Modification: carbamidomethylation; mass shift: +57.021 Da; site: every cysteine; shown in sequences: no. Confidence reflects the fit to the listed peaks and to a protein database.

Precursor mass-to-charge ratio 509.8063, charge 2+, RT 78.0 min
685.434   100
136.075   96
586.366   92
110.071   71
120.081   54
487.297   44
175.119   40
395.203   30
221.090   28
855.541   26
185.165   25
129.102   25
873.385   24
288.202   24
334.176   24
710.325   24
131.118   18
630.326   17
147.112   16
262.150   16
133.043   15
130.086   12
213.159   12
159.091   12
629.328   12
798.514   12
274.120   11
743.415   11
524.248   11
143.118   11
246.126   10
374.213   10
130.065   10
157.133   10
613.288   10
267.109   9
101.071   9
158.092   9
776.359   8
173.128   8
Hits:
  YGIVVIQAR: 0.99
Intensity explained: 52%; Bond coverage: 7 of 8; Residues whose order the peaks leave open: Q7-A8
Ion assignments:
175.119 → y1
374.213 → y3
487.297 → y4
586.366 → y5
685.434 → y6
798.514 → y7
855.541 → y8
221.090 → b2
334.176 → b3
158.092 → y1-17
185.165 → int(IV-28)
213.159 → int(IV)
101.071 → Imm-Q
136.075 → Imm-Y

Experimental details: Sample from Homo sapiens. Recorded for this sample: material: ejaculated spermatozoa. Cleavage enzyme: trypsin. The data were collected using HCD fragmentation.